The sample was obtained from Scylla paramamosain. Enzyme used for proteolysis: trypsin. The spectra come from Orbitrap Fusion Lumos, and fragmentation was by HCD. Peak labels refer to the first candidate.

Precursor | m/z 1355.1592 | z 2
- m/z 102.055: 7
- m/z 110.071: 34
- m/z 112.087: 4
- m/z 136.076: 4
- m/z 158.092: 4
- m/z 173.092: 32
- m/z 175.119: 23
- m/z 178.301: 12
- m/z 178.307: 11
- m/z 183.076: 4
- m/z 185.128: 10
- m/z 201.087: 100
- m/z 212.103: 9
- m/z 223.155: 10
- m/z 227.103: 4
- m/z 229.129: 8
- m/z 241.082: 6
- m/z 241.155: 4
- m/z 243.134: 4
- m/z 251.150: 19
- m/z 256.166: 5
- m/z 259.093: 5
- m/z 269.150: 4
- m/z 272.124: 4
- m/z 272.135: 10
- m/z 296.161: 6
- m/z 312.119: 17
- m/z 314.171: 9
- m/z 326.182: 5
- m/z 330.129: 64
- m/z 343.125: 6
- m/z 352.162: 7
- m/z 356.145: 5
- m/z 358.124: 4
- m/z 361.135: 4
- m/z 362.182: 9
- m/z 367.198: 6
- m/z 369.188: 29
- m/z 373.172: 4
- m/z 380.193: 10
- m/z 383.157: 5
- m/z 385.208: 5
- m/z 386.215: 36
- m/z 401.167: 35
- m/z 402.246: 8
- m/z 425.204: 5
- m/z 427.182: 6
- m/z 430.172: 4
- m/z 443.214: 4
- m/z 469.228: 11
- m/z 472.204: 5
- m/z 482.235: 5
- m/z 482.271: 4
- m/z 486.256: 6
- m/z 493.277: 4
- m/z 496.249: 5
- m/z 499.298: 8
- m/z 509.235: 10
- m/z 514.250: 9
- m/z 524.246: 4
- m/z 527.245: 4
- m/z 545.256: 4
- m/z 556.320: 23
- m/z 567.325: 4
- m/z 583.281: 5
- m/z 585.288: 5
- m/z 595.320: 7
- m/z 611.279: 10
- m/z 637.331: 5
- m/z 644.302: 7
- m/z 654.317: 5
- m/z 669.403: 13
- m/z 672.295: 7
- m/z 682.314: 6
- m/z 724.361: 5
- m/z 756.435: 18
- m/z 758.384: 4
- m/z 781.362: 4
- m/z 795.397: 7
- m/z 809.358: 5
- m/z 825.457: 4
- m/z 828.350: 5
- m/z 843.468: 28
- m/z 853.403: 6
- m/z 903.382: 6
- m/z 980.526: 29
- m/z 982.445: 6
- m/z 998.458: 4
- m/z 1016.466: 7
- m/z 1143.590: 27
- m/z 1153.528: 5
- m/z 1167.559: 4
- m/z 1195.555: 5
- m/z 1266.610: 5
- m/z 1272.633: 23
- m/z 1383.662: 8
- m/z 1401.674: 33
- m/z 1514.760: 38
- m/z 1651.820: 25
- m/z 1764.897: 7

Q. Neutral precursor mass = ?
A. Using (m/z − 1.00728) × 2, the mass is 2708.304 Da.

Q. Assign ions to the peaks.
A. 102.055 = immonium E, 110.071 = immonium H, 112.087 = immonium R-NH3, 136.076 = immonium Y, 158.092 = y1-NH3, 173.092 = a2, 175.119 = y1, 183.076 = b2-H2O, 185.128 = internal-AL, 201.087 = b2, 212.103 = internal-PN, 223.155 = internal-LH-CO, 241.082 = internal-EE-H2O, 243.134 = internal-EL, 251.150 = internal-LH, 256.166 = internal-ALA, 259.093 = internal-EE, 272.135 = y2-NH3, 296.161 = internal-EAL-H2O, 312.119 = b3-H2O, 314.171 = internal-EAL, 330.129 = b3, 361.135 = internal-SGSE, 362.182 = internal-ELH-H2O, 369.188 = y3-NH3, 373.172 = a4, 380.193 = internal-ELH, 383.157 = b4-H2O, 385.208 = internal-EALA, 386.215 = y3, 401.167 = b4, 430.172 = internal-EYH, 443.214 = internal-EEAL, 482.271 = y4-NH3, 486.256 = a5, 493.277 = internal-ELHL, 499.298 = y4, 509.235 = internal-HLEE, 514.250 = b5, 556.320 = y5, 585.288 = b6, 669.403 = y6, 756.435 = y7, 825.457 = y8-H2O, 843.468 = y8, 980.526 = y9, 1143.590 = y10, 1167.559 = a12, 1195.555 = b12, 1272.633 = y11, 1383.662 = y12-H2O, 1401.674 = y12, 1514.760 = y13, 1651.820 = y14, 1764.897 = y15

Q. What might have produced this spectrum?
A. AEEALASGSELHLEEYHSSLGLPNR
Reliability: 99%

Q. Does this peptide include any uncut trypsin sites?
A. No missed cleavages.

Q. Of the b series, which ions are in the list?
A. b2, b3, b4, b5, b6 and b12.